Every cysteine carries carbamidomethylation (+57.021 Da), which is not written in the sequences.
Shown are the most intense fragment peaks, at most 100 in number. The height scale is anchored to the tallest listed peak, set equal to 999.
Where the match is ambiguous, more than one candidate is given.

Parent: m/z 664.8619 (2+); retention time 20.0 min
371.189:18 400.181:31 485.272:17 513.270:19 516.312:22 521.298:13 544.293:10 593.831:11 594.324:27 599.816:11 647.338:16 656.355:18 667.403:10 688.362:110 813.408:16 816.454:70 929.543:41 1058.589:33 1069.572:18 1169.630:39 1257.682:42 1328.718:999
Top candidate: AAQELKGDELVR
Chance of being right: 99%
Monoisotopic mass: 1327.7096 Da
Precursor mass error: -0.2 ppm
Cleavages seen: 7 of 11
Organism: Flavobacterium johnsoniae
Peptide ends: one end was not made by the enzyme
Fragment matches: 516.31 [y4], 688.36 [y6], 816.45 [y7], 929.54 [y8], 1058.59 [y9], 593.83 [y10++], 1257.68 [y11], 400.18 [b4], 513.27 [b5], 813.41 [b8], 1169.63 [y10-NH3], 485.27 [a5], 656.36 [p-NH3++], 1328.72 [p]

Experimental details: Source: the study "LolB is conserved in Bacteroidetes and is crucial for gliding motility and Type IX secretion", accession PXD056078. Sample from Flavobacterium johnsoniae. Cleavage enzyme: trypsin. The measurements were made on timsTOF Pro.